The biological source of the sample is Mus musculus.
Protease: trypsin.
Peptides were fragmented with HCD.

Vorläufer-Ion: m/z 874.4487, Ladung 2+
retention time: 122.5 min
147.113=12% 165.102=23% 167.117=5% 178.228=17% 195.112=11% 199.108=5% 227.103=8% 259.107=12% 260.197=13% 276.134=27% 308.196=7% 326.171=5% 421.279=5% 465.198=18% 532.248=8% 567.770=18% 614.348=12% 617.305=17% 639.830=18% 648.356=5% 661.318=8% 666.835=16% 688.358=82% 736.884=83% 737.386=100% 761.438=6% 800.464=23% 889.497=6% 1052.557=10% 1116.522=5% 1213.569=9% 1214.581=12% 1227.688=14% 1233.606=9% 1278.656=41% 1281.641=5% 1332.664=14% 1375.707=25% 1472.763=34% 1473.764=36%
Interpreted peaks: y1 147.113, internal PP-CO 167.117, internal PP 195.112, internal PE-CO 199.108, internal PE 227.103, b2-NH3 259.107, y2 260.197, b2 276.134, y11++ 639.830, y6 648.356, y12++ 688.358, y13++ 736.884, y13++ 13C 737.386, y7 761.438, y8 889.497, y9 1052.557, y11 1278.656, y12 1375.707, y13 1472.763, y13 13C 1473.764
Best match: FQPPPEYQLTASELK
Estimated confidence: almost certain, 99%
Mods: none
Molecular formula: C81H122N18O25
Calculated mass: 1746.8829 Da
Matched intensity: 69%
Bond coverage: 9 of 14
From protein: BEN domain-containing protein 3 (Bend3, Q6PAL0)
Location: 237-251
Organism: Mus musculus
Order taken from the database: F1-Q2, P5-E6, T10-E13